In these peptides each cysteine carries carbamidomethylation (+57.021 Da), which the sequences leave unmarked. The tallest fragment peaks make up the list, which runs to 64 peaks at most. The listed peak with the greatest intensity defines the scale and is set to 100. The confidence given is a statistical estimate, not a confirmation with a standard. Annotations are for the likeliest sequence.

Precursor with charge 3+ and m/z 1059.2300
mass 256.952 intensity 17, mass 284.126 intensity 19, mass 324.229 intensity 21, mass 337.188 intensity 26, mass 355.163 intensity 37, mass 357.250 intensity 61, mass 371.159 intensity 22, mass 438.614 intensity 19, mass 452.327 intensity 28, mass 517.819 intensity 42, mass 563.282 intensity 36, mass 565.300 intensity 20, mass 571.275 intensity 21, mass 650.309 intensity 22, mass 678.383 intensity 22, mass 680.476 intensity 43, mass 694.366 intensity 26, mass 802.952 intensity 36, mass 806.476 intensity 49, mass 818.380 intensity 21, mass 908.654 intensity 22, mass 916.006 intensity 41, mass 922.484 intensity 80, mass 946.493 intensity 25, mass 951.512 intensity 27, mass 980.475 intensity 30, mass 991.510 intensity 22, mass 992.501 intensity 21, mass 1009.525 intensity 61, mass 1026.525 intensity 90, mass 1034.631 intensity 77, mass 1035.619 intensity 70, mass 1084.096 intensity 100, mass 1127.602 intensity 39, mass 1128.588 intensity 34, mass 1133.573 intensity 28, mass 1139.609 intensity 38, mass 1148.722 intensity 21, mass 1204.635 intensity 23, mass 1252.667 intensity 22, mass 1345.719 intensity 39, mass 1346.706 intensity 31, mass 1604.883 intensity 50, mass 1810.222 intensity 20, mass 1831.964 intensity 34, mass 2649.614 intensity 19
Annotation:
int. PDA: 284.13
int. PLI: 324.23
int. PPAA: 337.19
int. PQE: 355.16
y3: 357.25
int. PDAS: 371.16
y4-18: 452.33
y9^2: 517.82
int. PPAAPE: 563.28
int. PQEPL: 565.30
int. PSASDL: 571.28
int. PQEPLL: 678.38
y6: 680.48
y15^2: 802.95
y17^2: 916.01
b9: 922.48
y18^2: 951.51
b10-18: 991.51
b10: 1009.53
y9: 1034.63
y21^2: 1084.10
y22^2: 1127.60
b14: 1345.72
y15: 1604.88
Top candidate: VEPDASPLISPPAAPEPSASDLPQEPLLKPL (strong, 90%)
Mods: none; Molecular formula: C144H231N33O47; Intensity explained: 59%; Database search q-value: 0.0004; Organism: Myxococcus xanthus; Observed mass: 3174.668 Da; Specificity: one end was not made by the enzyme; Order taken from the database: V1-I9, P11-A13, P15-E16, P17-L22, P23-E25, P26-L28, K29-L31

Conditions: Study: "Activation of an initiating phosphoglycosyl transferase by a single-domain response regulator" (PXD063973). In terms of species, the sample is from Myxococcus xanthus DK 1622. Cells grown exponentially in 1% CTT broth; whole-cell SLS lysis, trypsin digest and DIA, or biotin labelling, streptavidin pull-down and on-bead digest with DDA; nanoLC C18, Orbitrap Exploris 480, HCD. The sample: strain: DK1622 background; material: cells. Protease used: trypsin. Fragment spectra were generated by HCD and measured on Orbitrap Exploris 480.